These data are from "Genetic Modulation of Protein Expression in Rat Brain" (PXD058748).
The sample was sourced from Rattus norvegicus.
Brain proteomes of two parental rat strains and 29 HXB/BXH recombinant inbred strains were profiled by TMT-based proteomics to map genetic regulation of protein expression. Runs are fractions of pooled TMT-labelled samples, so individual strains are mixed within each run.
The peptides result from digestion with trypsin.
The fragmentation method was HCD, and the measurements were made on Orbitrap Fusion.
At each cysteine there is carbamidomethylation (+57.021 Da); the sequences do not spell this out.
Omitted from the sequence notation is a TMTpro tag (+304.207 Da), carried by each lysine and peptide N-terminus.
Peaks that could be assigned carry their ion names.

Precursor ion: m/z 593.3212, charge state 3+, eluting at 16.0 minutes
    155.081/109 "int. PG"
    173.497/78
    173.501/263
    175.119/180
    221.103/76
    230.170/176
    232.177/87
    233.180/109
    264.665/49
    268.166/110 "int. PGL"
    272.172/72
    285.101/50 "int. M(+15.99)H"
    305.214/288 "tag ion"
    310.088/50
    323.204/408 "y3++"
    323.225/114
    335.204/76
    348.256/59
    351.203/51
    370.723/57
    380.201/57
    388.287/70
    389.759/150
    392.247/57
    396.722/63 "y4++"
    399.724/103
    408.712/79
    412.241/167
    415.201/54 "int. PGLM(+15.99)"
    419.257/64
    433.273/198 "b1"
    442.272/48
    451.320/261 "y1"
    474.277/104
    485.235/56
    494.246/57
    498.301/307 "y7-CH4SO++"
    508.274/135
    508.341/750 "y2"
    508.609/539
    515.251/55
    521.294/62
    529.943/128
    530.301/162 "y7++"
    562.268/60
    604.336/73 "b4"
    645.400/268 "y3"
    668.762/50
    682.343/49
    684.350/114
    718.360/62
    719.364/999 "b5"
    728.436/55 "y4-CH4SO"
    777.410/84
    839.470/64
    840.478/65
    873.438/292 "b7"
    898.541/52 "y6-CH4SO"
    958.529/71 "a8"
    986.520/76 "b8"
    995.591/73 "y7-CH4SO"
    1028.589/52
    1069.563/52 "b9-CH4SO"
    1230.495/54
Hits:
1. QGGGDPGLM(+15.99)HGK: 99%
PTMs: oxidation on M9; Calculated monoisotopic mass: 1776.9438 Da; Mass error: -1.1 ppm; Intensity explained: 54%; Bonds covered: 8 of 11; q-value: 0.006; Neutral mass: 1776.942 Da; Order not shown by the fragments: P6-G7